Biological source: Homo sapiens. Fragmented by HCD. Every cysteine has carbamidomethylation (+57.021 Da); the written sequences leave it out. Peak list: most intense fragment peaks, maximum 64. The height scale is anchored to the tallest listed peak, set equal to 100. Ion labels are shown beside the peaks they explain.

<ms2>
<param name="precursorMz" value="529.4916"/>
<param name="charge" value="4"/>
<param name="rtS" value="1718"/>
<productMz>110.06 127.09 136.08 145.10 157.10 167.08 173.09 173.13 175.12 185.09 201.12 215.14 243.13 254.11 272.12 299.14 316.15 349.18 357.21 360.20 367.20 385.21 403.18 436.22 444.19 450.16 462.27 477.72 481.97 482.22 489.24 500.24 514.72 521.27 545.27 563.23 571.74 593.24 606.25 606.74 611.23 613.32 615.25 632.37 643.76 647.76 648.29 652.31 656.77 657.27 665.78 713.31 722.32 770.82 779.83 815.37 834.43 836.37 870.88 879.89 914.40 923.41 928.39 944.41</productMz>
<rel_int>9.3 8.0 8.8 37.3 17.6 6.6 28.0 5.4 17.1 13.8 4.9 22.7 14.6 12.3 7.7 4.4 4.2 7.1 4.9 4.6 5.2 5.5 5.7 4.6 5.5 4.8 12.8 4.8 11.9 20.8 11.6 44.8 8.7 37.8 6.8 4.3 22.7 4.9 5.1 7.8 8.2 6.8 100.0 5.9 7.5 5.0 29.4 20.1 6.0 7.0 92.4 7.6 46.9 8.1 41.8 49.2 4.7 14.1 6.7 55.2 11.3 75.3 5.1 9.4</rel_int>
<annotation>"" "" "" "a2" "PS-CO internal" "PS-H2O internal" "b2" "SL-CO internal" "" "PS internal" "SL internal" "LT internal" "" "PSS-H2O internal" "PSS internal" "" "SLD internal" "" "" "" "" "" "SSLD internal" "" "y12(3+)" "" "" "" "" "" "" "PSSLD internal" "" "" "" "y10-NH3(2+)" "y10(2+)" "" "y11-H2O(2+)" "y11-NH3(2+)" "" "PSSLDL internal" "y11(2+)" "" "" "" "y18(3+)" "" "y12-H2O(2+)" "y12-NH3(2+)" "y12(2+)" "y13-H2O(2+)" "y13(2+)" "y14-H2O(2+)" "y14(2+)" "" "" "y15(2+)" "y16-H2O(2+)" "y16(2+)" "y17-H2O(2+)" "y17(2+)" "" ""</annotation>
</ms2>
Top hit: ATPSSLDLTSN[Deamidated]CSSRSDSKT
Assignment confidence: 90%
Lower-ranked matches: none in contention
Mods: deamidation on N11
Calculated monoisotopic mass: 2113.9434 Da
Precursor mass error: -2.9 ppm
Explained intensity: 70%
Protein match: Substance-P receptor (TACR1, P25103)
Taxon: Homo sapiens
Precursor neutral mass: 2113.937 Da
Residues the ladder does not order: A1-T2, N11-T20